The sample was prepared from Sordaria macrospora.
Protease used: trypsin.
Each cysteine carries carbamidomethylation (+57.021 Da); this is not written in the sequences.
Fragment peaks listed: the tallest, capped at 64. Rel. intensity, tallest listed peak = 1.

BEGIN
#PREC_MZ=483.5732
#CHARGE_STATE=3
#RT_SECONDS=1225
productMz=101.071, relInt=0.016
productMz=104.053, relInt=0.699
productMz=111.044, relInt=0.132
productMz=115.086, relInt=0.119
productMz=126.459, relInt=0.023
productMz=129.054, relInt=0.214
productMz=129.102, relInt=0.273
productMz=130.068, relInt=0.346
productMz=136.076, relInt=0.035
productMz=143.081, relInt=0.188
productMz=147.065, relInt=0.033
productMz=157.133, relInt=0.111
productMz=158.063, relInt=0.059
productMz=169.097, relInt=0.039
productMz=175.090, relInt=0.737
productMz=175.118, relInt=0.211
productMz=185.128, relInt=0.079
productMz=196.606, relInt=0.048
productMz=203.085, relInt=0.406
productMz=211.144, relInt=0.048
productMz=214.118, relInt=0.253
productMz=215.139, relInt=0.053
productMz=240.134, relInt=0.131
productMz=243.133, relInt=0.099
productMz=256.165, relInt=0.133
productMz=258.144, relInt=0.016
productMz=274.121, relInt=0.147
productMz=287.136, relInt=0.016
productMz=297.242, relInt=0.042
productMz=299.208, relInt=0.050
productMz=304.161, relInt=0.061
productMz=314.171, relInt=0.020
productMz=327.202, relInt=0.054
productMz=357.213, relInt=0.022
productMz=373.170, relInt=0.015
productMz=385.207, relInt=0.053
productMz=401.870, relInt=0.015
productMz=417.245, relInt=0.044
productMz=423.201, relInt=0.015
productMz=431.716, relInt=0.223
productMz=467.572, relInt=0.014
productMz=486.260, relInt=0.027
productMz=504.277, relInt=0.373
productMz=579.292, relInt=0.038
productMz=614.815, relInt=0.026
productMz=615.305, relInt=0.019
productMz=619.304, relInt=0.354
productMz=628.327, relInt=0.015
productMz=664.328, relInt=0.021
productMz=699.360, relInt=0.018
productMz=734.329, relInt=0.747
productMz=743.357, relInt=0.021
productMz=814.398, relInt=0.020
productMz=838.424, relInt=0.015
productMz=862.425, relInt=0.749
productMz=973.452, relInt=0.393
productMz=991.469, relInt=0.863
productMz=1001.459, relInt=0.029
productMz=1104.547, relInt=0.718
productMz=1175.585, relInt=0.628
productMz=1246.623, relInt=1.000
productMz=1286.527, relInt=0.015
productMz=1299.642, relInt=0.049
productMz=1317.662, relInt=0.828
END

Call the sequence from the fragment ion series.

Precursor: m/z 483.5732; charge: 3+; neutral mass: 1447.698 Da.

Here is the y series, read from the C-terminus and starting from water plus a proton (19.018):
y1 175.118: +156.100 = R
y2 304.161: +129.043 = E
y3 417.245: +113.084 = L/I
y4 504.277: +87.032 = S
y5 619.304: +115.027 = D
y6 734.329: +115.025 = D
y7 862.425: +128.096 = K
y8 991.469: +129.044 = E
y9 1104.547: +113.078 = L/I
y10 1175.585: +71.038 = A
y11 1246.623: +71.038 = A
y12 1317.662: +71.039 = A
Last y ion to MH+: 131.04 = M

Reading the b ions from the N-terminus, with a proton (1.007) as the start:
b2 203.085: +202.078 = a gap that may be A + M, or D + S, or T + T (this step gives no order)
b3 274.121: +71.036 = A

The sequence assigned to this spectrum is MAAALEKDDSIER, and its computed mass is 1447.698 Da. These steps cannot tell L from I.

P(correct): 99%
Peak labels: 175.118 (y1) | 304.161 (y2) | 417.245 (y3) | 504.277 (y4) | 619.304 (y5) | 734.329 (y6) | 862.425 (y7) | 431.716 (y7^2) | 991.469 (y8) | 1104.547 (y9) | 1175.585 (y10) | 1246.623 (y11) | 1317.662 (y12) | 203.085 (b2) | 274.121 (b3) | 287.136 (y2-NH3) | 423.201 (y7-NH3^2) | 973.452 (y8-H2O) | 579.292 (y10-H2O^2) | 614.815 (y11-H2O^2) | 615.305 (y11-NH3^2) | 1299.642 (y12-H2O) | 175.090 (a2) | 115.086 (internal AA-CO) | 143.081 (internal AA) | 157.133 (internal AL-CO) | 185.128 (internal AL) | 214.118 (internal AAA) | 215.139 (internal LE-CO) | 240.134 (internal EK-H2O) | 243.133 (internal LE) | 256.165 (internal AAL) | 258.144 (internal EK) | 314.171 (internal ALE) | 327.202 (internal AAAL) | 373.170 (internal EKD) | 385.207 (internal AALE) | 104.053 (imm. M)